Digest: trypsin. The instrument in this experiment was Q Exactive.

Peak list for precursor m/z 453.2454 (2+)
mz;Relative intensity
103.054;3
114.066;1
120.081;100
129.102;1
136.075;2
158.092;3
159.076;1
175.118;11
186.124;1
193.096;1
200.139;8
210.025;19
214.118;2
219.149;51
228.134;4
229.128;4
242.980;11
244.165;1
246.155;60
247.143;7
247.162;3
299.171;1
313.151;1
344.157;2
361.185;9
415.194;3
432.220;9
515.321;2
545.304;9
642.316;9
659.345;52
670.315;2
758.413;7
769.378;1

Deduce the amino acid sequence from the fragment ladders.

The precursor is at m/z 453.2454, its charge is 2+, and its neutral mass is 904.476 Da.

Starting from water plus a proton (19.018), the y series reads from the C-terminus:
y1 175.118: +156.100 = R
y2 246.155: +71.037 = A
y? 432.220: +186.065 = a gap, perhaps W, or A + D, or E + G
y? 659.345: +227.125 = a gap, perhaps A + R, or L/I + N, or Q + V
y? 758.413: +99.068 = V
Subtract the last y ion from the whole peptide (MH+): 147.07 = F

Here is the b series, read from the N-terminus and starting from a proton (1.007):
b2 247.143: +246.136 = a gap, perhaps F + V
b3 361.185: +114.042 = N
b5 545.304: +184.119 = a gap, perhaps A + L/I
Step from the last b ion to MH+ less water: 342.17 = a gap, perhaps R + W

Between the cleavages of b 361.185 and y 432.220, by the precursor mass: 113.09 = L/I
Between the cleavages of b 545.304 and y 432.220, by the precursor mass: 71.03 = A
Between the cleavages of b 545.304 and y 246.155, by the precursor mass: 115.03 = D

The matched peptide reads FVNLADAR and has a calculated mass of 904.477 Da. The steps do not tell L from I, so the letters chosen there are not shown by the ladders.

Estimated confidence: almost certain, 99%
What each peak is: 175.118 is y1, 246.155 is y2, 432.220 is y4, 659.345 is y6, 758.413 is y7, 247.143 is b2, 361.185 is b3, 545.304 is b5, 158.092 is y1-NH3, 229.128 is y2-NH3, 415.194 is y4-NH3, 344.157 is b3-NH3, 219.149 is a2, 186.124 is int(VN-CO), 200.139 is int(NL-CO), 214.118 is int(VN), 228.134 is int(NL), 299.171 is int(NLA), 120.081 is Imm-F